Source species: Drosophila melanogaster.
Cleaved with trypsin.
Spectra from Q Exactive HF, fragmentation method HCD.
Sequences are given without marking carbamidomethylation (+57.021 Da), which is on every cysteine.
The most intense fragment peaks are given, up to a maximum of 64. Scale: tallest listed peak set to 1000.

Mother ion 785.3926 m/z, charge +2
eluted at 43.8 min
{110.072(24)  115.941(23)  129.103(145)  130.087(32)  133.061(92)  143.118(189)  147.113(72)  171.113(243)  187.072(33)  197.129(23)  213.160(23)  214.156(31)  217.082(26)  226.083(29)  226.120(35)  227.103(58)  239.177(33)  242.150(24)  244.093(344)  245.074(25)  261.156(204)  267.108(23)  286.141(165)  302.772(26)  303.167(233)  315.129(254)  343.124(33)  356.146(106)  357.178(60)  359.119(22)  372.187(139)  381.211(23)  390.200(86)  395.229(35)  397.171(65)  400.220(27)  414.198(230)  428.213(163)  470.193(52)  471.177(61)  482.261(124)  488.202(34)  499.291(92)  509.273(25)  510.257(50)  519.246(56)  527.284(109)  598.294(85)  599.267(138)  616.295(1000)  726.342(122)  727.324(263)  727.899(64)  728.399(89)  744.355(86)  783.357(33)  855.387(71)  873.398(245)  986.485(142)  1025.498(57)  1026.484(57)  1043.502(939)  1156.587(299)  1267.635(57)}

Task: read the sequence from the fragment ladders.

The neutral mass calculated from the precursor m/z 785.3926 and charge 2+ is 1568.771 Da.

y series, C-terminal end first, starting from the mass of water plus a proton (19.018):
y1 147.113: +128.095 = K
y2 261.156: +114.043 = N
y3 390.200: +129.044 = E
y4 519.246: +129.046 = E
y5 616.295: +97.049 = P
y6 744.355: +128.060 = Q
y7 873.398: +129.043 = E
y8 986.485: +113.087 = L/I
y9 1043.502: +57.017 = G
y10 1156.587: +113.085 = L/I
Gap from the last y ion to MH+: 413.19 = an unresolved gap

In the b series, reading runs from the N-terminus and begins at a proton (1.007):
b2 171.113: +170.106 = a gap that may be A + V, or G + L/I (this step gives no order)
b3 286.141: +115.028 = D
b4 414.198: +128.057 = Q
b5 527.284: +113.086 = L/I

These steps get as far as (170.106 Da)DQLGLEQPEENK, leaving the gaps open. Read L as L or I.

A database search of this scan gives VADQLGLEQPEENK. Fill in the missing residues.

- VA: calculated 170.106, observed 170.106
Its calculated mass is 1568.768 Da, and the precursor gives 1568.771.

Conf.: 0.99
Fragment matches: y1-18 129.103 | y1-17 130.087 | a2 143.118 | y1 147.113 | b2 171.113 | internal AD 187.072 | internal QL-28 214.156 | internal QP 226.120 | internal PE 227.103 | internal QL 242.150 | internal DQ 244.093 | y2 261.156 | b3 286.141 | internal ADQ 315.129 | internal PEE 356.146 | internal DQL 357.178 | y3-18 372.187 | y3 390.200 | b4-17 397.171 | b4 414.198 | internal ADQL 428.213 | internal PEEN 470.193 | a5 499.291 | b5-18 509.273 | b5-17 510.257 | y4 519.246 | b5 527.284 | y5-17 599.267 | y5 616.295 | y6-18 726.342 | y6-17 727.324 | y6 744.355 | y7-18 855.387 | y7 873.398 | y8 986.485 | y9-18 1025.498 | y9-17 1026.484 | y9 1043.502 | y10 1156.587